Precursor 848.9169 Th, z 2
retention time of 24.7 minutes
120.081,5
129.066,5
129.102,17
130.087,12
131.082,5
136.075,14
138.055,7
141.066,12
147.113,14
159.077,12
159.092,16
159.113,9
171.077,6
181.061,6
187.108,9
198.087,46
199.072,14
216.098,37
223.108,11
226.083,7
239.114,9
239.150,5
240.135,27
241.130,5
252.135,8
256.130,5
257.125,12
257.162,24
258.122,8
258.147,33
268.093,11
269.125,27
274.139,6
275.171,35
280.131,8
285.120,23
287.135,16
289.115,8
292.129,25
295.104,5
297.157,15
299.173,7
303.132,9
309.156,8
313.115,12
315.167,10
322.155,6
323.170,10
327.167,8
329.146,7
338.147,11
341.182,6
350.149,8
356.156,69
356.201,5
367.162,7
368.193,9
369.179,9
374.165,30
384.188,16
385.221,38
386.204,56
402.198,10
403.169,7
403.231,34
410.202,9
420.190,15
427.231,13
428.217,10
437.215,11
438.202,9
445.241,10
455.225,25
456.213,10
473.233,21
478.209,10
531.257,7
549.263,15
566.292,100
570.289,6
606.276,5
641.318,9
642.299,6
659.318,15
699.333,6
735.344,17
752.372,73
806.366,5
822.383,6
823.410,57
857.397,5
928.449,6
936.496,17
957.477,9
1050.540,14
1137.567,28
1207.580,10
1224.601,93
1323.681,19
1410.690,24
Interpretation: ASQSVSSNLAWYQQK
Estimated probability: 99%
PTMs: none; Elemental formula: C74H113N21O25; Cleavages seen: 13 of 14; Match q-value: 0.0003; Order not fixed by the main ion series: A1-S2
Explained peaks: 129.102 = y(1)-H2O, 130.087 = y(1)-NH3, 131.082 = a(2), 136.075 = imm. Y, 141.066 = b(2)-H2O, 147.113 = y(1), 159.077 = b(2), 159.092 = imm. W, 159.113 = internal SV-CO, 187.108 = internal SV, 198.087 = internal SQ-H2O, 216.098 = internal SQ, 256.130 = internal SVS-H2O, 257.125 = internal QQ, 257.162 = y(2)-H2O, 258.122 = internal AW, 258.147 = y(2)-NH3, 269.125 = b(3)-H2O, 274.139 = internal SVS, 275.171 = y(2), 285.120 = internal SQS-H2O, 287.135 = b(3), 289.115 = internal SSN, 292.129 = internal YQ, 297.157 = internal QSV-H2O, 299.173 = internal NLA, 303.132 = internal SQS, 315.167 = internal QSV, 322.155 = internal WY-CO, 350.149 = internal WY, 356.156 = b(4)-H2O, 374.165 = b(4), 385.221 = y(3)-H2O, 386.204 = y(3)-NH3, 402.198 = internal SQSV, 403.231 = y(3), 420.190 = internal YQQ, 445.241 = a(5), 455.225 = b(5)-H2O, 456.213 = b(5)-NH3, 473.233 = b(5), 478.209 = internal WYQ, 549.263 = y(4)-NH3, 566.292 = y(4), 735.344 = y(5)-NH3, 752.372 = y(5), 823.410 = y(6), 857.397 = b(9)-NH3, 928.449 = b(10)-NH3, 936.496 = y(7), 1050.540 = y(8), 1137.567 = y(9), 1207.580 = y(10)-NH3, 1224.601 = y(10), 1323.681 = y(11), 1410.690 = y(12)

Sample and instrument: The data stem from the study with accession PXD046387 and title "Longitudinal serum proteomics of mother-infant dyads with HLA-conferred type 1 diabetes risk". The sample derives from Homo sapiens. Sample conditions: material: cord blood serum; clinical group: HLA-conferred type 1 diabetes risk; time: birth. Protease for the digest: trypsin. MS instrument: Q Exactive HF | fragmentation: HCD.